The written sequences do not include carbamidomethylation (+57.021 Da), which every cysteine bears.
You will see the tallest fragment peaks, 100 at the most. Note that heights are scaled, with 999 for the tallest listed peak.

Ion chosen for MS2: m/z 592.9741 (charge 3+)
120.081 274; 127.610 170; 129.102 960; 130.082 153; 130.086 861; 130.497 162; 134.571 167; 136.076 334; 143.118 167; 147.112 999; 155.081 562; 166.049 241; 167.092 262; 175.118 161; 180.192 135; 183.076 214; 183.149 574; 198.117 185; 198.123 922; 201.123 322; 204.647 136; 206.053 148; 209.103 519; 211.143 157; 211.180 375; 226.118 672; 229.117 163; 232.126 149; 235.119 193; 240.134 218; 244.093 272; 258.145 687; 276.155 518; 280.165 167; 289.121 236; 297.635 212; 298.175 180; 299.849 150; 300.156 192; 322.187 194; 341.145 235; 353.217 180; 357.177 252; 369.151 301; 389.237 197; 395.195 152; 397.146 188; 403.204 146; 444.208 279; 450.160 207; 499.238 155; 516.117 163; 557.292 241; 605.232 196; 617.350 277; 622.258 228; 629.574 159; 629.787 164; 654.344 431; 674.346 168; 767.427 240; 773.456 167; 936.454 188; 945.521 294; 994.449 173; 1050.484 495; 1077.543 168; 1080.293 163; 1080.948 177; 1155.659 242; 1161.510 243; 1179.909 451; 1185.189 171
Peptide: [Delta:H(2)C(2)]-AQDGSHPLSLQDLIEK
Posterior probability: 0.90
PTMs: an acetaldehyde adduct on the N-terminus
Calculated mass: 1775.9054 Da
Explained intensity: 43%
Backbone bonds with an ion: 8 of 15
From protein: Protein transport protein Sec31A (SEC31A, O94979)
Stretches of unproven order: A1-Q2, G4-H6, P7-L8, S9-Q11, D12-L13
Fragment assignments: 129.10 is y1-H2O | 130.09 is y1-NH3 | 147.11 is y1 | 198.12 is a2 | 226.12 is b2 | 258.15 is y2-H2O | 276.16 is y2 | 280.17 is int PLS-H2O | 298.18 is int PLS | 341.15 is b3 | 357.18 is int LQD | 389.24 is y3 | 397.15 is int DGSH | 444.21 is int SLQD | 605.23 is b6-NH3 | 617.35 is y5 | 622.26 is b6 | 629.79 is b12-NH3 2+ | 654.34 is int PLSLQD | 945.52 is y8 | 1155.66 is y10

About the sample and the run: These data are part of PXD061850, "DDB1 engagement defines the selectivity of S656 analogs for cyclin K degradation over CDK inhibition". Origin (species): Homo sapiens. Peptides were generated by digestion with trypsin. Mass spectrometer Q Exactive HF, fragmentation HCD.